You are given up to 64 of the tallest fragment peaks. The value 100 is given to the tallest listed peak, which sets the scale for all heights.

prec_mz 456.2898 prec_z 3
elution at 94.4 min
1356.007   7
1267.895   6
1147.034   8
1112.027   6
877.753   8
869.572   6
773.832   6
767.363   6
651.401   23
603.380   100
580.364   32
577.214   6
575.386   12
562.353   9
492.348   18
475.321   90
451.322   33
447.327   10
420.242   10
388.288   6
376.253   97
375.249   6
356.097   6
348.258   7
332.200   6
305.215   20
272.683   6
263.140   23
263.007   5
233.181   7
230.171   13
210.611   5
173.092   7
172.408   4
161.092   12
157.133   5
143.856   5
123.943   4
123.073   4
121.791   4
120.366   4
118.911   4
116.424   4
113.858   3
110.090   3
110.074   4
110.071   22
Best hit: (+304.21)-AVQLAEK(+304.21) (near certain)
Mods: a TMTpro tag on the N-terminus and a TMTpro tag on K7
Calculated mass: 1365.8477 Da
Mass error: -0.1 ppm
Bonds covered: 6 of 6
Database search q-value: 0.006
Protein: Mannosyl-oligosaccharide 1,2-alpha-mannosidase IB (Man1a2, P39098)
Taxon: Mus musculus
Measured neutral mass: 1365.848 Da
Explained peaks: 305.215 -> cleaved tag, 348.258 -> a_1, 376.253 -> b_1, 447.327 -> a_2, 451.322 -> y_1, 475.321 -> b_2, 562.353 -> y_2-H2O, 575.386 -> a_3, 580.364 -> y_2, 603.380 -> b_3, 651.401 -> y_3

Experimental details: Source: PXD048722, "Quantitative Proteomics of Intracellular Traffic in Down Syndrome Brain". Sample from Mus musculus. Experimental condition: strain: Ts65Dn x B6C3F1 offspring; material: cerebral cortex synaptic fraction; extract: Triton-insoluble synaptic fraction. Protease used: trypsin. MS instrument: Orbitrap Fusion.